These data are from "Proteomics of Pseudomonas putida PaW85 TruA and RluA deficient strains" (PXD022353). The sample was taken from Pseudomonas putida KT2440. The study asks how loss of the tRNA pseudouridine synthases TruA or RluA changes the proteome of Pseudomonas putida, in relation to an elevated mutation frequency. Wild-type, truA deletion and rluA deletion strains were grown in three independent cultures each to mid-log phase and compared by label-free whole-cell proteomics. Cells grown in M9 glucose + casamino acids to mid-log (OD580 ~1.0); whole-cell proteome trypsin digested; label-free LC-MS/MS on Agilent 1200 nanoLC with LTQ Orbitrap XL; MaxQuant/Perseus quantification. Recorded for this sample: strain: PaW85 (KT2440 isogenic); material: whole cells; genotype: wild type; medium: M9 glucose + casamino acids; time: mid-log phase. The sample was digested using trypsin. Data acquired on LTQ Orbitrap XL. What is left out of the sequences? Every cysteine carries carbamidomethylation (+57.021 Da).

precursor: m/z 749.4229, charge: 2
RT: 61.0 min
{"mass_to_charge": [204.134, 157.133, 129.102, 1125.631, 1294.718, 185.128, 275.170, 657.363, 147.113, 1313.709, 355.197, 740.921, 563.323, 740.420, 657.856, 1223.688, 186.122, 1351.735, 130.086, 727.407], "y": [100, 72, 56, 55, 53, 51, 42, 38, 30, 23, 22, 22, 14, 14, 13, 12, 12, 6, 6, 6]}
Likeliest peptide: AISTPTRPLTNAAGK [0.90]
Elemental formula: C64H112N20O21 | Precursor error: +0.1 ppm | Backbone bonds with an ion: 6 of 14 | Source protein: dGMP, dTMP, dhydroxyCMP kinase (PP_1964, Q88LG8) | Protein's organism: Pseudomonas putida
Peaks accounted for: 204.134 y2+, 157.133 a2+, 129.102 y1-H2O+, 1125.631 y11+, 1294.718 b13+, 185.128 b2+, 275.170 y3+, 657.363 y13++, 147.113 y1+, 1313.709 y13+, 355.197 b4-H2O+, 740.921 prec-NH3++, 563.323 y11++, 740.420 prec-H2O++, 1223.688 b12+, 186.122 y2-H2O+, 1351.735 b14+, 130.086 y1-NH3+, 727.407 b7+